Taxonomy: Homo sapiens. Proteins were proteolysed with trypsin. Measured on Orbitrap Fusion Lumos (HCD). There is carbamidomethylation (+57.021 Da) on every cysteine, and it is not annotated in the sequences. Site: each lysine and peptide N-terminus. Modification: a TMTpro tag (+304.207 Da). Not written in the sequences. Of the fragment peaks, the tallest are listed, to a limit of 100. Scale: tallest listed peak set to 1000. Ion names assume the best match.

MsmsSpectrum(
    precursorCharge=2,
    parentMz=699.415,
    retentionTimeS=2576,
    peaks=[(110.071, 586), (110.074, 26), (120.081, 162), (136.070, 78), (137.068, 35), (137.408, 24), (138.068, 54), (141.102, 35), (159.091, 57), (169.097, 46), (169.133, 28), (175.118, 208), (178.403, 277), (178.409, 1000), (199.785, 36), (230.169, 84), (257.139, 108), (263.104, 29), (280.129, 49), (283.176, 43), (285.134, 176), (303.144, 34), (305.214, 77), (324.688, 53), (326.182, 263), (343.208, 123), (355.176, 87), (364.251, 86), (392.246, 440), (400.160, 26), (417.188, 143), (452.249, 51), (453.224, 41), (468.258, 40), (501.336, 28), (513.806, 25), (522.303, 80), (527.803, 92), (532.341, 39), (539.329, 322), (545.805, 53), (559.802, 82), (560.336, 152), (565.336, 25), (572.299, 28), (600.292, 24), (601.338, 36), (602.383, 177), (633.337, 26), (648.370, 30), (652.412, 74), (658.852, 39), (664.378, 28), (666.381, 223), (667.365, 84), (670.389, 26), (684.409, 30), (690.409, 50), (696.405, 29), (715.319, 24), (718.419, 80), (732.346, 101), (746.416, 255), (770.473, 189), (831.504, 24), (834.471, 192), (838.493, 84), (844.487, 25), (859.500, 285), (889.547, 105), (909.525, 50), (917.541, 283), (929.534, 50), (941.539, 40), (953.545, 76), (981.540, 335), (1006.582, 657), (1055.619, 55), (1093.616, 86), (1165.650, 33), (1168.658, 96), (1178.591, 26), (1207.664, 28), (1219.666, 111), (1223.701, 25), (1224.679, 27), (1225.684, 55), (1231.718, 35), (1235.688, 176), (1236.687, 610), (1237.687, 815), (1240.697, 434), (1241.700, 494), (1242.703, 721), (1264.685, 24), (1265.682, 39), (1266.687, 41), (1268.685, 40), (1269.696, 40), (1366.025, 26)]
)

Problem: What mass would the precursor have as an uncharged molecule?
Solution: 1396.815 Da, calculated as (m/z − 1.00728) × 2.

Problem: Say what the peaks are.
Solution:
m/z 175.118: y1
m/z 343.208: y3
m/z 539.329: y5
m/z 652.412: y6
m/z 838.493: y7
m/z 909.525: y8
m/z 1006.582: y9
m/z 392.246: b1
m/z 560.336: b3
m/z 746.416: b4
m/z 859.500: b5
m/z 1055.619: b7
m/z 1223.701: b9
m/z 326.182: y3-NH3
m/z 522.303: y5-NH3
m/z 364.251: a1
m/z 532.341: a3
m/z 718.419: a4
m/z 831.504: a5
m/z 690.409: precursor-H2O^2
m/z 355.176: internal PAW
m/z 468.258: internal PAWI
m/z 664.378: internal PAWIPV
m/z 159.091: imm W
m/z 305.214: cleaved tag

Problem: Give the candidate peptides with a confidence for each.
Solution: SPAWIPVPAR
Assignment confidence: 99%
Alternative assignments: none

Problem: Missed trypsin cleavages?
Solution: Count: 0.

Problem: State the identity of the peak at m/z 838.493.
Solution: Ion y7 is the peak at m/z 838.493: the last 7 residues (WIPVPAR), charge 1+.